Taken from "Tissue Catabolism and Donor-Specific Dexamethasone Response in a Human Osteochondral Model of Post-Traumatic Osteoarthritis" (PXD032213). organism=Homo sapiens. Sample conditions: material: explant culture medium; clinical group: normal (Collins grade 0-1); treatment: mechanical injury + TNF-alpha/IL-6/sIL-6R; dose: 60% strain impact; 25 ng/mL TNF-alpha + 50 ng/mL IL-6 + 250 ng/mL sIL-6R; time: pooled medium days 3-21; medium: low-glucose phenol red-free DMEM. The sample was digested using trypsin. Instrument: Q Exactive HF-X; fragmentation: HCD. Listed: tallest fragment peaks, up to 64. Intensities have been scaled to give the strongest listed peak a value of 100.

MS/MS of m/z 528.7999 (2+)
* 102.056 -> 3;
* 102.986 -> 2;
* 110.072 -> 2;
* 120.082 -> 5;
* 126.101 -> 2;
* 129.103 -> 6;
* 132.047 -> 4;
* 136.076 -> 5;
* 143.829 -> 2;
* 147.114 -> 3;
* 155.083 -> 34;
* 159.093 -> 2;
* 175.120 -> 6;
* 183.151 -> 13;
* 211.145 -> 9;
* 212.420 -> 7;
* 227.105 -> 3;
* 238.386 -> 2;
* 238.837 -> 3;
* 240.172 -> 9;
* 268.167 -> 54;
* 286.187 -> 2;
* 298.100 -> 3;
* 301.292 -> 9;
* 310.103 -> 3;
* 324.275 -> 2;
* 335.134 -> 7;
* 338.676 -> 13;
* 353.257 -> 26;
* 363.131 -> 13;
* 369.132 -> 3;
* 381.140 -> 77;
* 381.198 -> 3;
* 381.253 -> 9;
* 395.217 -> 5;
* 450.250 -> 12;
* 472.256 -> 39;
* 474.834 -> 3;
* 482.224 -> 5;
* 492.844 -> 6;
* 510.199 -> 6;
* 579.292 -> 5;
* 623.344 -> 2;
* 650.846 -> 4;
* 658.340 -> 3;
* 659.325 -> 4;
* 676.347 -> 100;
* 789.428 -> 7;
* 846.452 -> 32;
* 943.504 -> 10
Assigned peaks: y1 = 175.12; y4 = 450.25; y5 = 579.29; y6 = 676.35; y6++ = 338.68; y7 = 789.43; y7++ = 395.22; y8 = 846.45; y9 = 943.50; y9++ = 472.26; b2 = 211.15; b3 = 268.17; b4 = 381.25; y6-H2O = 658.34; a2 = 183.15; a3 = 240.17; a4 = 353.26; int PG = 155.08; int PE = 227.11; E immonium = 102.06; F immonium = 120.08
Interpretation: LPGLPEGAFR
Posterior probability: 0.99
Other candidates: none found
PTMs: none
Elemental formula: C49H77N13O13
Share of listed intensity explained: 67%
Protein's organism: Homo sapiens
Neutral mass: 1055.585 Da
Order not fixed by the main ion series: G7-F9